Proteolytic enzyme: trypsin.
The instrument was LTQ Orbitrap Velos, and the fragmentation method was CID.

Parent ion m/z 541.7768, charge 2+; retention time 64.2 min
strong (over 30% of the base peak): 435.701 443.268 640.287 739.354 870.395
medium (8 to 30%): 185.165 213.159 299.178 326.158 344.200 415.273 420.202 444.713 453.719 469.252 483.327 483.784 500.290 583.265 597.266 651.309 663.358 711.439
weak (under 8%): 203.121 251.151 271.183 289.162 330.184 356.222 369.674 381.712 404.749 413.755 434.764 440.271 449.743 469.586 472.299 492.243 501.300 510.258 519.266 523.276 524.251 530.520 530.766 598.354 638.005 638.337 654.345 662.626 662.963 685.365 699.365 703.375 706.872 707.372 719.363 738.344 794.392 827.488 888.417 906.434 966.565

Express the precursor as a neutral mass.
It is 1081.539 Da, since (m/z − 1.00728) × 2 gives that value.

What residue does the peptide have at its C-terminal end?
R, arginine.

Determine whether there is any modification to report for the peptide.
The answer is no.

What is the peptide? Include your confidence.
VLMVGYMNR
ID confidence: firm

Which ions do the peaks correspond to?
185.17 is a2 | 213.16 is b2 | 289.16 is y2 | 344.20 is b3 | 415.27 is a4 | 420.20 is y3 | 435.70 is y7^2+ | 443.27 is b4 | 492.24 is y8^2+ | 500.29 is b5 | 583.27 is y4 | 640.29 is y5 | 663.36 is b6 | 739.35 is y6 | 794.39 is b7 | 870.40 is y7

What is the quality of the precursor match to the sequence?
The expected m/z is 541.7779, making the error -2.0 ppm.

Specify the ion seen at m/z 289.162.
m/z 289.162 represents y2, namely the last 2 residues (NR), charge 1+.

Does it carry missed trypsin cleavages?
The peptide contains none.